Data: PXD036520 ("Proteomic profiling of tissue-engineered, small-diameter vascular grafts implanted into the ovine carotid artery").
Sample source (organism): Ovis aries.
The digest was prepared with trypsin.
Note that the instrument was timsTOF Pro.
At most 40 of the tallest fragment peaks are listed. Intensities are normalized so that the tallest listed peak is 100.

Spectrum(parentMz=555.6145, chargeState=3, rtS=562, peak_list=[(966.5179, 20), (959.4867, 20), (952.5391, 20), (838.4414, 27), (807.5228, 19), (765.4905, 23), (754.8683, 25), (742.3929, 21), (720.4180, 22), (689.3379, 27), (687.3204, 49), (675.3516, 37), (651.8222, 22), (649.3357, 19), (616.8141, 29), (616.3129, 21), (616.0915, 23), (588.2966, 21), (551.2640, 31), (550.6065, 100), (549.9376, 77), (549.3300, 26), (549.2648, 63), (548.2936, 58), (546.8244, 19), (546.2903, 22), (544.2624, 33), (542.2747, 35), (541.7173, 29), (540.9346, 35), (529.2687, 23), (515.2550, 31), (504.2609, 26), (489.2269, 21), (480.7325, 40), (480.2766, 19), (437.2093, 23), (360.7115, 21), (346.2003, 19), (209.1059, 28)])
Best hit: RMFGGPGTASRPSSTR
Match confidence: 90%
Elemental formula: C68H113N25O22S | Theoretical neutral mass: 1663.8213 Da | Neutral mass: 1663.822 Da | Residues whose order the peaks leave open: F3-G5, P6-S13, S14-R16
Fragment matches: 209.1059 b3-H2O 2+; 529.2687 y5-H2O; 549.2648 b5; 549.9376 parent-NH3 3+; 551.2640 b11-NH3 2+; 651.8222 b13 2+; 689.3379 y14 2+; 754.8683 y15 2+